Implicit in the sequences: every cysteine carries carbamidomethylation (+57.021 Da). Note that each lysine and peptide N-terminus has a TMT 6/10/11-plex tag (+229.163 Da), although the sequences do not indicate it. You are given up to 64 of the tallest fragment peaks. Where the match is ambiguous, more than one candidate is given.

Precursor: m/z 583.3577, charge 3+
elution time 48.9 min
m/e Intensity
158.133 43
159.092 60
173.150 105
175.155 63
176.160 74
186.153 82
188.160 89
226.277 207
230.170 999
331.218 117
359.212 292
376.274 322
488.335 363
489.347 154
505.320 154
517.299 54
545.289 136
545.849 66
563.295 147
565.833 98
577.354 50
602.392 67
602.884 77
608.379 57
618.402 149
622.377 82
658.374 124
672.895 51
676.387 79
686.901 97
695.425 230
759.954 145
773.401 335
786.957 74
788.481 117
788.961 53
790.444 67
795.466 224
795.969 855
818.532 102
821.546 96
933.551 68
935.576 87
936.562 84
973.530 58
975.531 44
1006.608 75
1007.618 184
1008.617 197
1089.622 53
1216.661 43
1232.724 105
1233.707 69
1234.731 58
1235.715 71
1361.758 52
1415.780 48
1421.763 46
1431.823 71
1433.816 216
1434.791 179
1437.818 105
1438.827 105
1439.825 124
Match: EWLDKIEK
Confidence: 0.99
Modified residues: only the fixed ones
Calculated monoisotopic mass: 1747.0489 Da
Error: +1.4 ppm
Cleavages seen: 7 of 7
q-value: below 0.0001
Protein match: Spectrin beta chain, non-erythrocytic 1 (SPTBN1, Q01082)
Precursor neutral mass: 1747.051 Da
Order not shown by the fragments: none
What each peak is: y1 (376.274) | y2 (505.320) | y3 (618.402) | y4^2+ (488.335) | y5^2+ (545.849) | y6^2+ (602.392) | y7^2+ (695.425) | b1 (359.212) | b2 (545.289) | b3 (658.374) | b4 (773.401) | b5^2+ (565.833) | b6^2+ (622.377) | b7^2+ (686.901) | a1 (331.218) | a2 (517.299) | parent-H2O^3+ (577.354) | immonium W (159.092) | intact tag (230.170)

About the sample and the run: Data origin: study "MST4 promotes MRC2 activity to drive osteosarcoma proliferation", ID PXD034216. Source species: Homo sapiens. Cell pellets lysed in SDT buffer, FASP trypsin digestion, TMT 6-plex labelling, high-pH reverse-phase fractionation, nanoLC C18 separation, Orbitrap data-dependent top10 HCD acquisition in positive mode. Conditions of this sample: strain: SaOS-2; material: osteosarcoma cells; tmt mix: MST4 overexpression and empty vector control, three replicates each. Proteolysis: trypsin. Instrument = Orbitrap Fusion; fragmentation = HCD.